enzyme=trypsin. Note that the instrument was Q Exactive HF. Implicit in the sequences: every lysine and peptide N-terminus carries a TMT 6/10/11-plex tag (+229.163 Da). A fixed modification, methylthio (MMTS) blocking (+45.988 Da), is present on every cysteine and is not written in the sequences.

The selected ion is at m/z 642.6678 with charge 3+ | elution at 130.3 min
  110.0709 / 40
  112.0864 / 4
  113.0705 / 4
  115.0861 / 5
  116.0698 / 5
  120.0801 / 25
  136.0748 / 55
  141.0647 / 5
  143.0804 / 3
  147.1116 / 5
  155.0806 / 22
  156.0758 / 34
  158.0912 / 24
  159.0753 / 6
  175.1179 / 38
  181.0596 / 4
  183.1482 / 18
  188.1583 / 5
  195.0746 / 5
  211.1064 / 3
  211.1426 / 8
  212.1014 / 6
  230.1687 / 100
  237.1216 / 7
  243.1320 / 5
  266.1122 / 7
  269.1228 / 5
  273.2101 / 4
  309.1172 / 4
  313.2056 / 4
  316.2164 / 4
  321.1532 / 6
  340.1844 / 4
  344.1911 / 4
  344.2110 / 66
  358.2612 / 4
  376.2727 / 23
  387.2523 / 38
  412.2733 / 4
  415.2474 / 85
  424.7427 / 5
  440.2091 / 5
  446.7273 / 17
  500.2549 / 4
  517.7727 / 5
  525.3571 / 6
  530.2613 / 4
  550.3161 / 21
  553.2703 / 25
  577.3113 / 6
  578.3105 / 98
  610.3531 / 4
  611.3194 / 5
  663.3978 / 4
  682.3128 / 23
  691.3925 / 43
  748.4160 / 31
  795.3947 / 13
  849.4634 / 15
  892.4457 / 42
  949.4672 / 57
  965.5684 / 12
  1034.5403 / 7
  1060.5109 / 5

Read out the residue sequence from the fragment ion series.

At charge 3+, a precursor m/z of 642.6678 gives a neutral mass of 1924.982 Da.

y ladder (C-terminus first), start = water + proton (19.018):
y1 175.1179: +156.1001 = R
y? 553.2703: +378.1524 = a gap of unknown composition
y? 682.3128: +129.0425 = E
y? 795.3947: +113.0819 = L/I
y? 892.4457: +97.0510 = P
y? 949.4672: +57.0215 = G
Taking the last y ion from MH+ leaves 976.52 = a gap of unknown composition

b series from the N-terminal end, starting value H+ (1.007):
b1 344.2110: +343.2037 = N with the terminal +229.16
b2 415.2474: +71.0364 = A
b3 578.3105: +163.0631 = Y
b4 691.3925: +113.0820 = L/I
b5 748.4160: +57.0235 = G
b6 849.4634: +101.0474 = T
b8 1034.5403: +185.0769 = tentatively A + N, or G + Q, order unknown

b 849.4634 plus y 949.4672 differs from the neutral mass plus two protons by 128.07 = Q

The steps fix NAYLGTQGPLE[378.1524]R, where a mass stands for residues that they leave open. Each L may be isoleucine.

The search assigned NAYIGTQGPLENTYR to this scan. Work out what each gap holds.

Gap 378.1524 -> NTY (378.154)
Its calculated mass is 1924.985 Da, and the precursor gives 1924.982.

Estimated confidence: 99%
Peak labels: 175.1179 y1, 553.2703 y4, 682.3128 y5, 795.3947 y6, 892.4457 y7, 446.7273 y7^2+, 949.4672 y8, 344.2110 b1, 415.2474 b2, 578.3105 b3, 691.3925 b4, 748.4160 b5, 849.4634 b6, 1034.5403 b8, 158.0912 y1-17, 321.1532 y2-17, 530.2613 y9-18^2+, 316.2164 a1, 387.2523 a2, 550.3161 a3, 663.3978 a4, 141.0647 int. GT-18, 155.0806 int. GP, 159.0753 int. GT, 183.1482 int. PL-28, 211.1426 int. PL, 243.1320 int. LE, 340.1844 int. PLE, 112.0864 immonium R-17, 136.0748 immonium Y, 230.1687 cleaved tag